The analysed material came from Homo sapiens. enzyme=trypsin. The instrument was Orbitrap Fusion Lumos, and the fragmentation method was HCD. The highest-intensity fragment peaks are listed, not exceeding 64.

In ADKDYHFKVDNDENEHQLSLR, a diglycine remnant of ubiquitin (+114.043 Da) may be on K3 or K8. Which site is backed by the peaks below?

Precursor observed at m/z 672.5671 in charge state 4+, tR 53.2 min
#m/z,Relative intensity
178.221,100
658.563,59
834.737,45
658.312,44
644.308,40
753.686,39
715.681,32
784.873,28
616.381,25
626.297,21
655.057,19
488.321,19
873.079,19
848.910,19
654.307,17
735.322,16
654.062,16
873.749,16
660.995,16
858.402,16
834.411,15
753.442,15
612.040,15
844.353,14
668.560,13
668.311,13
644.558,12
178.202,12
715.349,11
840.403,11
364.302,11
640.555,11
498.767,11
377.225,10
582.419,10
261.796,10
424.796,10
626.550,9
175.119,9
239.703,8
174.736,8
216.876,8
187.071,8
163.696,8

K3 bears the modification, and the peptide is ADK[GG]DYHFKVDNDENEHQLSLR. Putting the modification on K3 matches y(16)+++ at 660.995, y(18)+++ at 753.686 and y(14)++ at 848.910; putting it on K8 does not.

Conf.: 85%
Alternative assignments: ADKDYHFK[GG]VDNDENEHQLSLR (confidence 10%)
Peaks accounted for, assuming the first: y(1) 175.119, y(4) 488.321, y(5) 616.381, y(6) 753.442, y(6)++ 377.225, y(8)++ 498.767, y(12)++ 735.322, y(13)++ 784.873, y(14)++ 848.910, y(16)+++ 660.995, y(17)+++ 715.349, y(18)+++ 753.686, y(19)+++ 834.411, b(2) 187.071, b(6) 844.353, y(14)-NH3++ 840.403, b(10)-H2O++ 658.312, prec-NH3++++ 668.311, prec-NH3++++ iso1 668.560